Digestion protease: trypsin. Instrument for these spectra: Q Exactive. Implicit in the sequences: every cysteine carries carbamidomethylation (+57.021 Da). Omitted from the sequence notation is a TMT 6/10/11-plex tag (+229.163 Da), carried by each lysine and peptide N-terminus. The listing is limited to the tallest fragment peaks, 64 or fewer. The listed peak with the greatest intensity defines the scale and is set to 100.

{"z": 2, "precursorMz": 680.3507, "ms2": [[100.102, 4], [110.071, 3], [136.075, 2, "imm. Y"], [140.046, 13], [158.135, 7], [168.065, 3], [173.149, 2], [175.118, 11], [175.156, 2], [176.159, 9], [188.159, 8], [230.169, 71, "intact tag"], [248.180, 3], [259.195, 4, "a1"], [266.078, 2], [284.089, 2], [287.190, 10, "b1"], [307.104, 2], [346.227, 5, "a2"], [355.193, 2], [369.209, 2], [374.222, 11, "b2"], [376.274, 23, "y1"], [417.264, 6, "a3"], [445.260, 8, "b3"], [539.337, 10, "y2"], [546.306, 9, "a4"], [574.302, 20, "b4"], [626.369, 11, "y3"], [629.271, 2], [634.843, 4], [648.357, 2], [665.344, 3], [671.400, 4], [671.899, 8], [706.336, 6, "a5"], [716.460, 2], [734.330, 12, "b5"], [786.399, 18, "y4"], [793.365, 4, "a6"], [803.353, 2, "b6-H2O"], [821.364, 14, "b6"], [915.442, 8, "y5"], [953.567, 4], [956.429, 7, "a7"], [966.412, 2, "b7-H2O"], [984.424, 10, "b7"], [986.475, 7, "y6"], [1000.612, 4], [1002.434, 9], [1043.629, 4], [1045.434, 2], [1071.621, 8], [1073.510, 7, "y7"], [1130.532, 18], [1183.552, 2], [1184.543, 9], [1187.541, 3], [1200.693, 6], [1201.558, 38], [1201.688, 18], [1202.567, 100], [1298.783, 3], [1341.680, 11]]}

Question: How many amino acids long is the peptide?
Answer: Length: 8 residues.

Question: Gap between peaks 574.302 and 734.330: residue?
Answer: The interval measures 160.028 and matches cysteine (C) with carbamidomethylation, residue mass 160.031.

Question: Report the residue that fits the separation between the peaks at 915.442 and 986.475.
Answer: For a gap of 71.033, the match is alanine (A), with residue mass 71.037.

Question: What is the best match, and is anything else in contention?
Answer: GSAECSYK (prob. 99%)

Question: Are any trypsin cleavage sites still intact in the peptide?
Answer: None were missed.

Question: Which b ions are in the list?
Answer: b1, b2, b3, b4, b5, b6 and b7.